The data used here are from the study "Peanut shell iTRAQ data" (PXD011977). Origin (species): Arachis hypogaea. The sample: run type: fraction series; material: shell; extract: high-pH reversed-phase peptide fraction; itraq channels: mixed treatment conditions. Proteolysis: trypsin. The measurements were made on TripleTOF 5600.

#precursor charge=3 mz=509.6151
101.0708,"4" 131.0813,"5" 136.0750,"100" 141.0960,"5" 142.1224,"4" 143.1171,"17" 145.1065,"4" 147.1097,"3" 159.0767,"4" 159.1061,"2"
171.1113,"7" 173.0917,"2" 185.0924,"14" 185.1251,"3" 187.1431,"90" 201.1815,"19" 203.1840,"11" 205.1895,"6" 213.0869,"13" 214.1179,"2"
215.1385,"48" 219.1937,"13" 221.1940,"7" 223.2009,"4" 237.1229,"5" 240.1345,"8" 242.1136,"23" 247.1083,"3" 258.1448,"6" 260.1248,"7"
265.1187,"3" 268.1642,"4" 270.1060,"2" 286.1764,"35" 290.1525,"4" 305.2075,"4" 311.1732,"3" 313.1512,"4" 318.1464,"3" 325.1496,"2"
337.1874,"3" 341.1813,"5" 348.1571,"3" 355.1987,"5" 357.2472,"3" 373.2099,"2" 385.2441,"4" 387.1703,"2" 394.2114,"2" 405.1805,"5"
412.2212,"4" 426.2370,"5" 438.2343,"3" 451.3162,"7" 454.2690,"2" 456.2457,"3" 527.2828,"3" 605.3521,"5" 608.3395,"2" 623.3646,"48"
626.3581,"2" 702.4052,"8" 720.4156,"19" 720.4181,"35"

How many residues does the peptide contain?
Its length is 12 residues.

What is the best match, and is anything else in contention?
TLAVSATYPDGK[iTRAQ8plex]
Match probability: 0.99

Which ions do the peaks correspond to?
internal SA-CO = 131.08; Y immonium = 136.08; internal AV-CO = 143.12; internal SA = 159.08; internal AV = 171.11; internal AT = 173.09; internal PD-CO = 185.09; a2 = 187.14; internal PD = 213.09; b2 = 215.14; internal TY-CO = 237.12; internal AVS-H2O = 240.13; internal SAT-H2O = 242.11; internal TY-H2O = 247.11; internal AVS = 258.14; internal SAT = 260.12; internal TY = 265.12; b3-H2O = 268.16; internal PDG = 270.11; b3 = 286.18; a4 = 357.25; b4 = 385.24; y1 = 451.32; b5-H2O = 454.27; y3-H2O = 605.35; y3 = 623.36; y4-H2O = 702.41; y4 = 720.42

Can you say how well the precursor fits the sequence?
Calculation gives m/z 509.6171, hence an error of -3.9 ppm.